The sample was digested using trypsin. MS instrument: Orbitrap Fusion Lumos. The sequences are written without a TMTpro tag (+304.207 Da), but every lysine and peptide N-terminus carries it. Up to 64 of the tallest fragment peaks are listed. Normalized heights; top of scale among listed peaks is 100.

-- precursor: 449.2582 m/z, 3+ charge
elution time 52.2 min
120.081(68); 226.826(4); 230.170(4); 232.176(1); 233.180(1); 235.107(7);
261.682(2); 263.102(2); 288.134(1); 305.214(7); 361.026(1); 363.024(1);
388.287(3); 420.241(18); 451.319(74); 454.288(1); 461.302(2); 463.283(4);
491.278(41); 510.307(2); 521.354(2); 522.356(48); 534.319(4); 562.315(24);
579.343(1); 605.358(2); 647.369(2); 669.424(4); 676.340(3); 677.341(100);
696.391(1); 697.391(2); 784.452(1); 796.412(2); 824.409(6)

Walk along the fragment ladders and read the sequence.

The precursor at m/z 449.2582, charge 3+, has a neutral mass of 1344.753 Da.

For the y series, read from the C-terminus and start from water plus a proton (19.018):
y1 451.319: +432.301 = K(+304.21)
y2 522.356: +71.037 = A
y3 669.424: +147.068 = F
y4 784.452: +115.028 = D
How far from the last y ion to MH+? 561.31 = perhaps A + W, or E + Q, after taking off the terminal +304.21 (order unknown)

b ladder (N-terminus first), start = proton (1.007):
b1 420.241: +419.234 = D with the terminal +304.21
b2 491.278: +71.037 = A
b3 562.315: +71.037 = A
b4 677.341: +115.026 = D
b5 824.409: +147.068 = F
Remainder from the last b ion to MH+ minus water: 503.34 = perhaps A + K(+304.21) (order unknown)

Match = DAADFAK, mass (calc.) = 1344.753 Da.

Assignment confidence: secure, 99%
Annotation: y1 at 451.32 | y2 at 522.36 | y2^2 at 261.68 | y3 at 669.42 | y4 at 784.45 | b1 at 420.24 | b2 at 491.28 | b3 at 562.32 | b4 at 677.34 | b5 at 824.41 | a2 at 463.28 | a3 at 534.32 | a5 at 796.41 | DF-CO internal at 235.11 | DF internal at 263.10 | imm F at 120.08 | intact tag at 305.21